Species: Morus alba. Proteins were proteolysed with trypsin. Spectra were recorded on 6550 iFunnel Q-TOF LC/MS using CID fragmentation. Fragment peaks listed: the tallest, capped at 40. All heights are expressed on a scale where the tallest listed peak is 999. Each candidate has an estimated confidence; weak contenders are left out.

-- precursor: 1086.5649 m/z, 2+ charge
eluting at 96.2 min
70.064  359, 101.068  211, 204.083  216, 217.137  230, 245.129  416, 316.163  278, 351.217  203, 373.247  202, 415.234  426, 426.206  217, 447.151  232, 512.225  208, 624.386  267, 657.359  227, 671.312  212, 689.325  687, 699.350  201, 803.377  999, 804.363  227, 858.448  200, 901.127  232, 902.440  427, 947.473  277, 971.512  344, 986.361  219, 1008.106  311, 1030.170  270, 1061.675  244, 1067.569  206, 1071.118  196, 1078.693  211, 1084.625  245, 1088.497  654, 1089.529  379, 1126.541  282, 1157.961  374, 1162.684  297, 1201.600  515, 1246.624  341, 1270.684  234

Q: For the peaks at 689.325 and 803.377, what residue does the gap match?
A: A difference of 114.052 is observed; it matches asparagine (N), residue mass 114.043.

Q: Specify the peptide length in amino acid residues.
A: Number of residues: 19.

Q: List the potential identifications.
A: MLAVLESNILWVNPDC[Carbamidomethyl]GLK (confidence 99%)

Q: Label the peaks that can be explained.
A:
| m/z | ion |
|---|---|
| 803.38 | y7+ |
| 689.33 | y6+ |
| 1201.60 | y10+ |
| 902.44 | y8+ |
| 415.23 | b4+ |
| 245.13 | b2+ |
| 70.06 | P immonium |
| 971.51 | b9+ |
| 1084.63 | b10+ |
| 1270.68 | b11+ |
| 217.14 | a2+ |
| 657.36 | b6+ |
| 671.31 | y6-H2O+ |
| 1067.57 | b10-NH3+ |
| 858.45 | b8+ |

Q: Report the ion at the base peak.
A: Peak at m/z 803.377, assigned y7+: the last 7 residues (NPDCGLK), charge 1+.

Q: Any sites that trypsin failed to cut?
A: Missed sites: 0.

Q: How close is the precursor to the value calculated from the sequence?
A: m/z (calc) = 1086.5632; error = +1.5 ppm.

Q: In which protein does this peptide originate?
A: 5-methyltetrahydropteroyltriglutamate--homocysteine S-methyltransferase (A0A7M1Y783), residues 718 to 736 (other genes whose proteins hold it: 1).